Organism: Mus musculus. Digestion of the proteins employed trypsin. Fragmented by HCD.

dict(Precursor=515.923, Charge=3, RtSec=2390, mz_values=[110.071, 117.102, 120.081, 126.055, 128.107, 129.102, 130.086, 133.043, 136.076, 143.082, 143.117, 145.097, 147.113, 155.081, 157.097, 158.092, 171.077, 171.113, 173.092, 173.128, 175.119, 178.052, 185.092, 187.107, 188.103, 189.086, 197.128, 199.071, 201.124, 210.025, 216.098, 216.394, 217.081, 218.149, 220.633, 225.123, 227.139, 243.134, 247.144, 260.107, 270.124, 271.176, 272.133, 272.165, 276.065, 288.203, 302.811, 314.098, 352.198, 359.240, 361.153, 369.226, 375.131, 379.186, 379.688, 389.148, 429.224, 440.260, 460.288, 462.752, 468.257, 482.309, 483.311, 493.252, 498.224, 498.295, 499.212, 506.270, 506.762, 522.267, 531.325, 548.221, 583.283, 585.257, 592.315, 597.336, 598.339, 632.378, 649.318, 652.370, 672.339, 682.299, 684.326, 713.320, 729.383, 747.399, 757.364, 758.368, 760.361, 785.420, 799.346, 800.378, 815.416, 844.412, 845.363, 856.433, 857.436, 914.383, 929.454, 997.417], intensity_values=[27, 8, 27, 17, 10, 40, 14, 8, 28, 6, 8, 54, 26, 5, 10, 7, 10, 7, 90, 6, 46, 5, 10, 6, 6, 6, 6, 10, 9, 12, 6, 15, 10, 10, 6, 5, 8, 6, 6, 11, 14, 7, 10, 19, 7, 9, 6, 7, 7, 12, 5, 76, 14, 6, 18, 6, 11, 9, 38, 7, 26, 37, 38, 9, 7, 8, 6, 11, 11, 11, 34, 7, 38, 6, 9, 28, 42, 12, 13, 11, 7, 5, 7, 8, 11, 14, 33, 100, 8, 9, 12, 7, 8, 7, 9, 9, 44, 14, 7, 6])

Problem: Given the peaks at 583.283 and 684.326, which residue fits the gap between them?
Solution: The gap equals 101.043 and corresponds to threonine (T), which has a residue mass of 101.048.

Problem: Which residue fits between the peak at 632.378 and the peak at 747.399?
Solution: Measured gap 115.021 versus residue mass 115.027: a match to aspartate (D).

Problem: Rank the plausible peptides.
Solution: RDPVDTDDTATALR
Confidence: almost certain, 99%
Runners-up: none found

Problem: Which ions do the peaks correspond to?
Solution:
  158.092 y1-NH3
  175.119 y1
  271.176 y2-NH3
  272.133 b2
  288.203 y2
  359.240 y3
  440.260 a4
  460.288 y4
  468.257 b4
  499.212 b9-H2O(2+)
  531.325 y5
  583.283 b5
  585.257 b11-H2O(2+)
  632.378 y6
  684.326 b6
  729.383 y7-H2O
  747.399 y7
  844.412 y8-H2O
  914.383 b8
  997.417 b9-H2O
Probably mixed in: TAVC(cam)DIPPR, charge 2, m/z 514.76; its peaks: b2 173.092, y3 369.226, y4 482.309, y5 597.336, y6 757.364, y7 856.433